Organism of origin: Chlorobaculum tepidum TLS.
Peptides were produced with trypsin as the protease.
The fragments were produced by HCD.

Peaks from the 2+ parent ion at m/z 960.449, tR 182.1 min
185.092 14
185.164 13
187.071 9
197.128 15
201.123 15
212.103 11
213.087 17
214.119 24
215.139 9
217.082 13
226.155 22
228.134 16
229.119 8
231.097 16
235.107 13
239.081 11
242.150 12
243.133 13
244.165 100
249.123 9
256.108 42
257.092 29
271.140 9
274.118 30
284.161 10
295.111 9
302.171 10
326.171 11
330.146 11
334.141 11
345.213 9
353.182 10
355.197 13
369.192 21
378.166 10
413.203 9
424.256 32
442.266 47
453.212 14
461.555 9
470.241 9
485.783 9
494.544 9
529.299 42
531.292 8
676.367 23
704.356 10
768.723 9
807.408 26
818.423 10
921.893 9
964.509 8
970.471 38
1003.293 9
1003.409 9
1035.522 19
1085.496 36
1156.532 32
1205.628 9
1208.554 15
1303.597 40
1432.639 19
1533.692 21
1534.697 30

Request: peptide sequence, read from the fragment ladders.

The precursor appears at m/z 960.449 with charge 2+; its neutral mass is 1918.883 Da.

The y series goes from the C-terminus, and its starting value is water plus a proton (19.018):
y2 244.165: +225.147 = tentatively K + P, order unknown
y3 345.213: +101.048 = T
y4 442.266: +97.053 = P
y5 529.299: +87.033 = S
y6 676.367: +147.068 = F
y7 807.408: +131.041 = M
y8 970.471: +163.063 = Y
y9 1085.496: +115.025 = D
y10 1156.532: +71.036 = A
y11 1303.597: +147.065 = F
y12 1432.639: +129.042 = E
y13 1533.692: +101.053 = T
Final y -> MH+: 386.20 = a gap of unknown composition

What the steps support is <gap 386.20>TEFADYMFSPT<gap 225.147>; they leave the rest open.

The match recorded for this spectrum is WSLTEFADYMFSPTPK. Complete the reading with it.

The gap of 386.20 is WSL, calculated 386.195.
The gap of 225.147 is PK, calculated 225.148.
Its calculated mass is 1918.881 Da, and the precursor gives 1918.883.

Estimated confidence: secure
Assigned peaks: SP internal 185.092, AD internal 187.071, LT-H2O internal 197.128, SL internal 201.123, TE-H2O internal 213.087, LT internal 215.139, y2-H2O 226.155, TE internal 231.097, FS internal 235.107, y2 244.165, b2-H2O 256.108, b2 274.118, SLT-H2O internal 284.161, YM internal 295.111, SLT internal 302.171, FAD internal 334.141, y3 345.213, b3-H2O 369.192, TEF internal 378.166, y4-H2O 424.256, y4 442.266, b4-H2O 470.241, y5 529.299, y6 676.367, y7 807.408, y8 970.471, y9 1085.496, y10 1156.532, y11 1303.597, y12 1432.639, y13 1533.692, y13 isotope 1534.697